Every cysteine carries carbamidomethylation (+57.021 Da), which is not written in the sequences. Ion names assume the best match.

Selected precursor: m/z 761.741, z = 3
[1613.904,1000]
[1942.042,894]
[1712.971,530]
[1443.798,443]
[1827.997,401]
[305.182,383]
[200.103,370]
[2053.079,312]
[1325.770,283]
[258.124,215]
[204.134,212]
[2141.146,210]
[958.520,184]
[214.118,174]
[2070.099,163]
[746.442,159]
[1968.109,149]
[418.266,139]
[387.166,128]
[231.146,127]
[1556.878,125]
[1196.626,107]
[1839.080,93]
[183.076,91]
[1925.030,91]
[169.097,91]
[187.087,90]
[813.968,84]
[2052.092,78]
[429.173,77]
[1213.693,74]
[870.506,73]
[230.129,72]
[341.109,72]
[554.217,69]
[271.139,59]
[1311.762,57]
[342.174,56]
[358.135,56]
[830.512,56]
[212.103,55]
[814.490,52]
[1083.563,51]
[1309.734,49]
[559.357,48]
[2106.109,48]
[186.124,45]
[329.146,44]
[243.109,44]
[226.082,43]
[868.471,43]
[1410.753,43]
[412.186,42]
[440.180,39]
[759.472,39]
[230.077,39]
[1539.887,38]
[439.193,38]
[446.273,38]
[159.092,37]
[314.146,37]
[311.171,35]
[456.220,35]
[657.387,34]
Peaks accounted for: y16 (1613.904) | y19 (1942.042) | y17 (1712.971) | y14 (1443.798) | y18 (1827.997) | y3 (305.182) | int. AQ (200.103) | y20-17 (2053.079) | y2 (204.134) | y21 (2141.146) | y10 (958.520) | b3 (214.118) | y20 (2070.099) | y8 (746.442) | y4 (418.266) | y15 (1556.878) | y19-17 (1925.030) | y20-18 (2052.092) | int. AQND (429.173) | y12 (1213.693) | b6-17 (554.217) | int. AAQ (271.139) | b4 (342.174) | int. QND (358.135) | a3 (186.124) | int. NDV (329.146) | int. QN (243.109) | int. ND (230.077) | b5-17 (439.193) | int. AQN (314.146) | b5 (456.220) | y7-18 (657.387)
Leading candidate: AAAQNDVGIMVRVPDASGLLTGK [99%]
Molecular formula: C97H167N29O32S; Calculated mass: 2282.2053 Da; Bond coverage: 14 of 22; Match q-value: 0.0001; Source protein: Voltage-gated potassium channel beta subunit family protein (NVIE_029640, A0A060HW33); Position in protein: 202-224; Neutral mass: 2282.201 Da; Order not shown by the fragments: M10-V11, R12-V13, P14-D15, A16-L19, G22-K23

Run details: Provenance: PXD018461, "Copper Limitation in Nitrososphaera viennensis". The material is from Nitrososphaera viennensis EN76. Sample conditions: strain: EN76; material: cells; treatment: copper limitation (TETA chelator); time: 13 days; extract: TRIzol protein extract. Enzyme: trypsin. These spectra were measured on Q Exactive Plus. Fragment peaks have been charge-reduced to 1+ wherever their charge could be determined.